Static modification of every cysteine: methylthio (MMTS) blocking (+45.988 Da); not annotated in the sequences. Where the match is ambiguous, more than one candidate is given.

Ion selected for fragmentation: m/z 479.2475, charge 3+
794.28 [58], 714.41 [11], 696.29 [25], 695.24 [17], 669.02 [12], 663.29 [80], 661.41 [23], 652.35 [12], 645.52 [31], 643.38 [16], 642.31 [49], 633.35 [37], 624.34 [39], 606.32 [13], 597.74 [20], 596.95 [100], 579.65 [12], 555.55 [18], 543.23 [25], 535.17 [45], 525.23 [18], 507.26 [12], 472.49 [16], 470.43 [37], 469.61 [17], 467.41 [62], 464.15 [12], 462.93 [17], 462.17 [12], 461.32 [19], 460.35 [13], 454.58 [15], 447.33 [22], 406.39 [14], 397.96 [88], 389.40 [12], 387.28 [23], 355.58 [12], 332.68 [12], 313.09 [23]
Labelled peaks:
535.17	y4
663.29	y5 +Q
794.28	y6 +M
397.96	y6 2+
447.33	y7 2+ +V
633.35	y11 2+
669.02	y12 2+ +A
543.23	b6
642.31	b7 +V
387.28	b8 2+ +M
579.65	b11 2+ +QEQ
645.52	b12 2+ +M
525.23	b6-H2O
624.34	b7-H2O or y11-H2O 2+
643.38	b7 13C
Rank 1: VAAISTVMQEQMK, very strong
Modifications: none
Chemical formula: C60H106N16O20S2
Calculated monoisotopic mass: 1434.7211 Da
Matched intensity: 50%
Cleavages seen: 8 of 12
Source protein: SP14.73 (BEMITA_LOCUS4803, A0A7S5LK75)
Organism: Bemisia tabaci
Observed mass: 1434.721 Da
Stretches of unproven order: A3-T6, E10-Q11

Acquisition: This one is from Bemisia tabaci. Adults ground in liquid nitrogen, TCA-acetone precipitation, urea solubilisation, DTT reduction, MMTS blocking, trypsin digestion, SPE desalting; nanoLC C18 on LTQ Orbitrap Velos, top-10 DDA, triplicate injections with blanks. Sample details: material: whole adult insects; medium: cotton seedlings. Protein digestion was performed with trypsin. Mass spectrometer: LTQ Orbitrap Velos. Expect fragment mass errors of up to 0.5 m/z.